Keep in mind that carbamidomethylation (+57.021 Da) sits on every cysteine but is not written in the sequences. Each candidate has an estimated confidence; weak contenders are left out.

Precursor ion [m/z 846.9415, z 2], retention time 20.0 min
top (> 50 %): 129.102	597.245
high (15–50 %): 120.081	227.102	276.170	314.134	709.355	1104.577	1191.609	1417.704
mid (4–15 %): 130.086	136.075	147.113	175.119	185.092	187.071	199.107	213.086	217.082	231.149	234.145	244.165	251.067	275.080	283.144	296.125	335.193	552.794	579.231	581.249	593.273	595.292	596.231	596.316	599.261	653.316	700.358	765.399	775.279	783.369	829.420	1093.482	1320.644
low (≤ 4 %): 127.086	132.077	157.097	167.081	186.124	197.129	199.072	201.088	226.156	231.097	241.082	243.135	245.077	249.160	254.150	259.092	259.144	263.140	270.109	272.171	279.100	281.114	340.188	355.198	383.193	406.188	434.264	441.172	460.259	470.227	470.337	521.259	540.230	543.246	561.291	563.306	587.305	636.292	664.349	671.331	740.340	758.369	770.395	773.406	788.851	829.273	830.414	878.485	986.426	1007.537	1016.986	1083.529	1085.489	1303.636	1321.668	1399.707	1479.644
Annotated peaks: 147.113 -> y1 +K | 234.145 -> y2 +S | 335.193 -> y3 +T | 434.264 -> y4 +V | 563.306 -> y5 +E | 664.349 -> y6 +T | 765.399 -> y7 +T | 878.485 -> y8 +I | 1007.537 -> y9 +E | 1104.577 -> y10 +P | 552.794 -> y10++ | 1191.609 -> y11 +S | 596.316 -> y11++ | 1320.644 -> y12 +E | 1417.704 -> y13 +P | 709.355 -> y13++ | 773.406 -> y14++ +K | 276.170 -> b2 +FK | 129.102 -> y1-H2O | 130.086 -> y1-NH3 | 587.305 -> y11-H2O++ | 1303.636 -> y12-NH3 | 1399.707 -> y13-H2O | 700.358 -> y13-H2O++ | 259.144 -> b2-NH3 | 671.331 -> b12-NH3++ | 296.125 -> int PES-H2O | 314.134 -> int PES | 340.188 -> int PEI | 355.198 -> int KPE | 540.230 -> int PESPE | 653.316 -> int PESPEI | 120.081 -> immonium F
Match: FKPESPEITTEVTSK (confidence 0.99)
Modifications: none
Chemical formula: C75H121N17O27
Mass error: +3.9 ppm
Intensity explained: 49%
Backbone bonds with an ion: 14 of 14
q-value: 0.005
Neutral mass: 1691.868 Da

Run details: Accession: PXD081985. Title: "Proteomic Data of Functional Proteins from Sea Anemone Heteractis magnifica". The protein sample was treated with trypsin for digestion. For these measurements the instrument was Q Exactive and fragmentation was done by HCD.